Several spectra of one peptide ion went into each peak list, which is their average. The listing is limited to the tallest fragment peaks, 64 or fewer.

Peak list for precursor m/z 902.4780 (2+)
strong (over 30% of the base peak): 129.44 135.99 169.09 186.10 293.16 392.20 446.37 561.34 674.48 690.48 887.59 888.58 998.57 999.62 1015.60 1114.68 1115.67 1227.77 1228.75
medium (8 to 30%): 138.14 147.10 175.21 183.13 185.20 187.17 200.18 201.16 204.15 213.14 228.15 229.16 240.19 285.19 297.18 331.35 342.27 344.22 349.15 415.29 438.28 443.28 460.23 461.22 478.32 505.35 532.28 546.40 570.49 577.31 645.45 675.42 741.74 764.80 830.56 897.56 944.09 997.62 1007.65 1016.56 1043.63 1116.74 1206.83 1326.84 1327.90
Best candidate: GQYEVLVQGGVIDDLAK
Conf.: very high
PTMs: none; Calculated monoisotopic mass: 1802.9414 Da; Share of listed intensity explained: 62%; Stretches of unproven order: G1-Q2, G10-V11, L15-A16
Ion assignments: Imm-Y at 135.99 | y1 at 147.10 | b2-NH3 at 169.09 | b2 at 186.10 | y2-H2O at 200.18 | y3 at 331.35 | b3 at 349.15 | y4 at 446.37 | b4-H2O at 460.23 | b4-NH3 at 461.22 | b4 at 478.32 | y5 at 561.34 | b5 at 577.31 | y6 at 674.48 | y6 isotope at 675.42 | b6 at 690.48 | y8 at 830.56 | y9 at 887.59 | y9 isotope at 888.58 | y10-H2O at 997.62 | y10-NH3 at 998.57 | y10-NH3 isotope at 999.62 | y10 at 1015.60 | y10 isotope at 1016.56 | y11 at 1114.68 | y11 isotope at 1115.67 | y12 at 1227.77 | y12 isotope at 1228.75 | y13 at 1326.84 | y13 isotope at 1327.90

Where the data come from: The sample analysed here came from Zea mays. Which fragmentation method? HCD. Fragment tolerance: 0.5 m/z.